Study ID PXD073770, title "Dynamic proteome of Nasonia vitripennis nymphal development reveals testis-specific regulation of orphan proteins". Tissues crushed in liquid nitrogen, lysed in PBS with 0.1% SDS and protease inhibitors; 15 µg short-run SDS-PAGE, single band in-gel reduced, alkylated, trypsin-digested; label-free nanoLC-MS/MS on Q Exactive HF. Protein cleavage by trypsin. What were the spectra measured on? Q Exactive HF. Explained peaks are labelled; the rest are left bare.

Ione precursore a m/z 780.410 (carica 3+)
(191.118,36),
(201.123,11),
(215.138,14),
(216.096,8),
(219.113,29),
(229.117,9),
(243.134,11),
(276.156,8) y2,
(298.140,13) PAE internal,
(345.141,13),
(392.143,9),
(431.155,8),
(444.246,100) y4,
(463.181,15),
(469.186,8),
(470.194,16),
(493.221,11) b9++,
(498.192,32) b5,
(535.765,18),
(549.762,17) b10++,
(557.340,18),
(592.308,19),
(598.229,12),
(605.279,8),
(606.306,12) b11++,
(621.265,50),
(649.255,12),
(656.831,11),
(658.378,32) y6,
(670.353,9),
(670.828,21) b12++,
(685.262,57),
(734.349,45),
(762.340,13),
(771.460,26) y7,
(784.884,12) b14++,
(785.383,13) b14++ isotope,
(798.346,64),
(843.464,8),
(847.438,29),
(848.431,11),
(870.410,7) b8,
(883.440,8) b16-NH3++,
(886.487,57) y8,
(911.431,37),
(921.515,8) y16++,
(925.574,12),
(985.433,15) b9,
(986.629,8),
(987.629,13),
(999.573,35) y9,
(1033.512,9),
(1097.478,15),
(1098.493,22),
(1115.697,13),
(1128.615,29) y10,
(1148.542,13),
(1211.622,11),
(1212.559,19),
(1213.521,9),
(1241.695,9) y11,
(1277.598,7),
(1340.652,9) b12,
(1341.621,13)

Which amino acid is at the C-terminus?
Lysine, K.

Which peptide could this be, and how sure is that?
TSDGHPFKDILEIDLTLPAEK
Conf.: very strong
Other contenders: none

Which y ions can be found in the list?
y2, y4, y6, y7, y8, y9, y10, y11 and y16.

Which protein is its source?
Reticulon-like protein (A0A7M7T9Y5), residues 515 to 535 (other genes whose proteins hold it: 9).

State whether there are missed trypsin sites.
Yes, 1: after K8.

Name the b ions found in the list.
b5, b8, b9, b10, b11, b12 and b14.